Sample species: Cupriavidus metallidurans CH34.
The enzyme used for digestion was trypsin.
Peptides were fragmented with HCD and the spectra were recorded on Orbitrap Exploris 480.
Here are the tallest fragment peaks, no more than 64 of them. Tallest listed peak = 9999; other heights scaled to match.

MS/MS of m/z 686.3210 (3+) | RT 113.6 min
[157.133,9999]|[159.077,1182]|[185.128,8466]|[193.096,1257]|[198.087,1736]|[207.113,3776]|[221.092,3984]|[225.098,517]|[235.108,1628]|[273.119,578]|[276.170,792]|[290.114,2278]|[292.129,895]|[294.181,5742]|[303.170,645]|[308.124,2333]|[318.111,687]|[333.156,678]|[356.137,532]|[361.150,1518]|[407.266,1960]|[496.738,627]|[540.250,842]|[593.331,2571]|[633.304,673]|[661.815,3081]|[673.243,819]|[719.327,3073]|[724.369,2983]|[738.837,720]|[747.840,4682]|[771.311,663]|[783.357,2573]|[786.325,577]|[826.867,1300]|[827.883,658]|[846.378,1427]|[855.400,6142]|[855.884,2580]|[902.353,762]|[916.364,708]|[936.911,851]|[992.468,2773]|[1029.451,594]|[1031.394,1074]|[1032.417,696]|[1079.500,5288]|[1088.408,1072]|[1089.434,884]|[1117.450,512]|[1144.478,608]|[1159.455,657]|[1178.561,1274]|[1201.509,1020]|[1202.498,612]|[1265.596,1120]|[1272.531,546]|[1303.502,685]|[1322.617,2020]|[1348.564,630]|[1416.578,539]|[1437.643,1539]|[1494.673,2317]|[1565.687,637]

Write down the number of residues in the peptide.
Its length is 20 residues.

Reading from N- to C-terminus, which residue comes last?
Lysine, written K.

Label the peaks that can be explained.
{"157.133": "a2", "159.077": "internal-SA", "185.128": "b2", "193.096": "internal-YG-CO", "207.113": "internal-AY-CO", "221.092": "internal-YG", "225.098": "internal-SH", "235.108": "internal-AY", "273.119": "internal-GSAG", "276.170": "y2-H2O", "290.114": "internal-YGS-H2O", "292.129": "internal-AYG", "294.181": "y2", "308.124": "internal-YGS", "318.111": "internal-MGE", "356.137": "internal-SHM", "407.266": "y3", "496.738": "y8++", "540.250": "y9++", "593.331": "y5", "633.304": "y11++", "661.815": "y12++", "719.327": "y13++", "724.369": "y6", "738.837": "y14-H2O++", "747.840": "y14++", "783.357": "y15++", "826.867": "y16++", "846.378": "y17-H2O++", "855.400": "y7", "936.911": "y18++", "992.468": "y8", "1079.500": "y9", "1178.561": "y10", "1265.596": "y11", "1322.617": "y12", "1437.643": "y13", "1494.673": "y14", "1565.687": "y15"}

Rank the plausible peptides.
- IAYGSAGN(deam)GSVSHMMGELFK [high]